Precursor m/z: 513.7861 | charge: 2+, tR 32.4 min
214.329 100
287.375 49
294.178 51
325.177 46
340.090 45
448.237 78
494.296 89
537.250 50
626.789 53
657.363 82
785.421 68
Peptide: LQQYK[Lactyl]FK, favoured, 80%; LQQYKFK[Lactyl], outside chance, 5%
Too few site-determining ions to place the modification firmly.
Observed mass: 1025.558 Da
Identified fragments, assuming the first: y2 (294.18), y3 (494.30), y4 (657.36), y5 (785.42)

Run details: The sample analysed here came from Homo sapiens. Experimental condition: strain: HepG2; material: cells; health: hepatoblastoma; genotype: SIRT1 knockout; extract: lysine lactylation peptide enrichment (pan anti-Kla). Protease used: trypsin. The instrument in this experiment was Q Exactive HF; ions were fragmented by HCD.